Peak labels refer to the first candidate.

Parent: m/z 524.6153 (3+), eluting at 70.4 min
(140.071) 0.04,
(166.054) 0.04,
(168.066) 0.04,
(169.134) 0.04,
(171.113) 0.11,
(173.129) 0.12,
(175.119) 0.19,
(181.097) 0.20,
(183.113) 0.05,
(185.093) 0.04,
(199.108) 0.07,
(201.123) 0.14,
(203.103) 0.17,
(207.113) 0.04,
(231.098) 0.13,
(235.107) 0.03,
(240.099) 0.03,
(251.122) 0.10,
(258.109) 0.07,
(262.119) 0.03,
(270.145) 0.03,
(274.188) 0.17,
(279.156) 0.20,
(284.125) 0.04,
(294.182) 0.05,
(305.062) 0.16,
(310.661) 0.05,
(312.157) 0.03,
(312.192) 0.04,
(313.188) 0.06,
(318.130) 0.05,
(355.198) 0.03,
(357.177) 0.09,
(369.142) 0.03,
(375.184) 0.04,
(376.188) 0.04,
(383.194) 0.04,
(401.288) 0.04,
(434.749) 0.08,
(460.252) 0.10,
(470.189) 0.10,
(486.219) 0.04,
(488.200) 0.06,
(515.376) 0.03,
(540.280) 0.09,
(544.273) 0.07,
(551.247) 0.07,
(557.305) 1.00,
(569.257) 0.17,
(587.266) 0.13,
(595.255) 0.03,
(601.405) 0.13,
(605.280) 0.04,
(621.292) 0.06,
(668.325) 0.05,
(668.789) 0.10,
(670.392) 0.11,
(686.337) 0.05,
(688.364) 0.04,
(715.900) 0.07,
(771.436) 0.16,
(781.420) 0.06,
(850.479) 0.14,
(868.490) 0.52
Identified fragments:
y1	175.119
y2	274.188
y4	460.252
y5	557.305
y5(2+)	279.156
y6	670.392
y7	771.436
y8	868.490
y8(2+)	434.749
b2	231.098
b3	318.130
b6	605.280
y5-NH3	540.280
y8-H2O	850.479
b5-H2O	488.200
b6-H2O	587.266
b7-H2O	686.337
a2	203.103
internal-PT-CO	171.113
internal-TV-CO	173.129
internal-PT-H2O	181.097
internal-TV-H2O	183.113
internal-PT	199.108
internal-TV	201.123
internal-PGE	284.125
internal-PTL-H2O	294.182
internal-PTL	312.192
internal-PGEV	383.194
Match: TESSTVVPTLPGEVR
Confidence: 0.99
PTMs: none | Formula: C67H114N18O25 | Theoretical neutral mass: 1570.8203 Da | Mass error: +2.4 ppm | Matched intensity: 67% | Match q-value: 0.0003 | Source protein: Ceruloplasmin (Cp, Q61147) | Location: 836-850 | Species: Mus musculus | Neutral mass: 1570.824 Da | Order not shown by the fragments: T1-E2, S4-V6, G12-E13

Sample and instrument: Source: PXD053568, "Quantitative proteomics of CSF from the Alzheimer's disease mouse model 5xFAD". The sample comes from Mus musculus. Conditions of this sample: material: cerebrospinal fluid. Proteolysis was carried out with trypsin. Instrument: Q Exactive HF (fragmentation by HCD).